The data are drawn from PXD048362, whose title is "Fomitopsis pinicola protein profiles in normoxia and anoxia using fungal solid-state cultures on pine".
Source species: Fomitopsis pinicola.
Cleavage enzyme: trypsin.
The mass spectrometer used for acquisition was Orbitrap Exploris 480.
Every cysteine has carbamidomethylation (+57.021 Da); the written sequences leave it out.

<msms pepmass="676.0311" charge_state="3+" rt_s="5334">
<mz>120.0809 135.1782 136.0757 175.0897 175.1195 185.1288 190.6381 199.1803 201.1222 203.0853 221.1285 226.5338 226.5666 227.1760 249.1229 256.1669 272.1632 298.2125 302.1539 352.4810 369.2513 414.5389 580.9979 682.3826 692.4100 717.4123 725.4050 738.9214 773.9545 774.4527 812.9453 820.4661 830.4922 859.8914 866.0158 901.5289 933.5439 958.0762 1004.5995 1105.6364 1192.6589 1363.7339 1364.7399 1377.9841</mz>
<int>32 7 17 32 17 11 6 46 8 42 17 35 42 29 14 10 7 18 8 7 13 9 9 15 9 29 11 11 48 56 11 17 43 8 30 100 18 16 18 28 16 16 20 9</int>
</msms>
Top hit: MAVTFLGNSTAIQELFKR (confidence 0.99)
Calculated mass: 2025.0717 Da
Neutral mass: 2025.071 Da
Order not shown by the fragments: M1-A2, T4-F5, G7-N8, E14-K17
Peak labels: 120.0809 [immonium F] | 175.0897 [a2] | 175.1195 [y1] | 203.0853 [b2] | 272.1632 [internal-AVT] | 302.1539 [b3] | 682.3826 [y12++] | 692.4100 [y5] | 738.9214 [y13++] | 820.4661 [y6] | 933.5439 [y7] | 1004.5995 [y8] | 1105.6364 [y9] | 1192.6589 [y10] | 1363.7339 [y12] | 1364.7399 [y12 isotope]